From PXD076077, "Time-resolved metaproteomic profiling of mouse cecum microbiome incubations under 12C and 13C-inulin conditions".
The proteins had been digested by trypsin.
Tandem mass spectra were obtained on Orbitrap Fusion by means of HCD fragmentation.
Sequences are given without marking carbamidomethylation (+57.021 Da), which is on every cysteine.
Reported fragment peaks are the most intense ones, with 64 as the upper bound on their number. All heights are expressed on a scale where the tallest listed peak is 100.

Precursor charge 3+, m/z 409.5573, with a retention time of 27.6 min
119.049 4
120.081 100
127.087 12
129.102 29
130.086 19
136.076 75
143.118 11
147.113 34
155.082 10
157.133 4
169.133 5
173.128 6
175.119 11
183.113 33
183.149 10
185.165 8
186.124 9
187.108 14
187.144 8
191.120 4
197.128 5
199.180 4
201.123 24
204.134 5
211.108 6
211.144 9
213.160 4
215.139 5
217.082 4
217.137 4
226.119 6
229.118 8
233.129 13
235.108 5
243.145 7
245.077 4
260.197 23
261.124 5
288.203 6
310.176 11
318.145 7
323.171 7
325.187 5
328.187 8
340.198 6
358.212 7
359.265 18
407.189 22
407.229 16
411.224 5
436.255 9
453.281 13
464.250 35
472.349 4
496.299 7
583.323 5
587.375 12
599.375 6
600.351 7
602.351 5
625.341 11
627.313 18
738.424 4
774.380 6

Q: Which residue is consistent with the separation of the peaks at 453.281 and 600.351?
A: Subtraction gives 147.070, which matches the residue mass of phenylalanine (F) (147.068).

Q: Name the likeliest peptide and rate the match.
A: KNPLFYGPYK
Estimated probability: 99%

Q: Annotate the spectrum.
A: 120.081 immonium F; 127.087 int GP-28; 129.102 y1-18; 130.086 y1-17; 136.076 immonium Y; 147.113 y1; 155.082 int GP; 183.149 int PL-28; 211.144 int PL; 226.119 b2-17; 233.129 int PY-28; 243.145 b2; 261.124 int PY; 310.176 y2; 318.145 int YGP; 323.171 b3-17; 325.187 int NPL; 340.198 b3; 358.212 int PLF; 407.229 y3; 436.255 b4-17; 453.281 b4; 464.250 y4; 583.323 b5-17; 600.351 b5; 627.313 y5; 774.380 y6

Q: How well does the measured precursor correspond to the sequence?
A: The theoretical m/z is 409.5571, which gives an error of +0.4 ppm.

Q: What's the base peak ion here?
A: The identity of the m/z 120.081 peak is immonium F: the immonium ion of phenylalanine.

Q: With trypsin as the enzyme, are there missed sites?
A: 1, after K1.

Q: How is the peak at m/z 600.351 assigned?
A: At m/z 600.351 the ion is b5, which denotes the first 5 residues (KNPLF), charge 1+.